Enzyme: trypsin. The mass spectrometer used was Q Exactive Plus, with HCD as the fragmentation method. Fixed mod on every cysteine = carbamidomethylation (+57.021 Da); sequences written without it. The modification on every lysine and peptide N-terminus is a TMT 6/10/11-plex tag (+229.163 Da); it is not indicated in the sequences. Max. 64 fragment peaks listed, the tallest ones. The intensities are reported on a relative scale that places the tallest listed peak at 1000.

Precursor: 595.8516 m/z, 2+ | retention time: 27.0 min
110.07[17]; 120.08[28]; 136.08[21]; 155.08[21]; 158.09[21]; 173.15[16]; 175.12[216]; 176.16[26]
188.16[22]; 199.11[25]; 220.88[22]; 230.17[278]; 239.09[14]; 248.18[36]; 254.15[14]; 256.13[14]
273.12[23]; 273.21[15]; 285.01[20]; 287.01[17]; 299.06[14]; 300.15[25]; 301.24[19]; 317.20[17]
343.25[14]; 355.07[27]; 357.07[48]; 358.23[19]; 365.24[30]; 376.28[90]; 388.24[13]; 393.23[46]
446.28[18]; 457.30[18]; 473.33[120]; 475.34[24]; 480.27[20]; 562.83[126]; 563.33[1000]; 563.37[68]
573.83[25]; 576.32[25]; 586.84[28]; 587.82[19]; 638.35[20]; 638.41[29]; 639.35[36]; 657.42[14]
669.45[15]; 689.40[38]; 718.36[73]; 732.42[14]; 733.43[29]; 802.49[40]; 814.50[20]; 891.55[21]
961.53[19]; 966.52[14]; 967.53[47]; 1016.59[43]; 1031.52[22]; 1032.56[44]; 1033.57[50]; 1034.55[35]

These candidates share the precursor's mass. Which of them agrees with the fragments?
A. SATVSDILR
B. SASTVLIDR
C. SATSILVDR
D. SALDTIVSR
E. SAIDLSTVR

C
Series b and y, matched ions: 4 for A, 5 for B, 7 for C, 4 for D and 4 for E.

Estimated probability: 99%
Labelled peaks:
y(1)-NH3 158.09
y(1) 175.12
whole tag 230.17
y(2)-NH3 273.12
b(1) 317.20
b(2) 388.24
y(7)-H2O²⁺ 393.23
b(4) 576.32
p-H2O²⁺ 586.84
b(5) 689.40
b(6) 802.49
b(8) 1016.59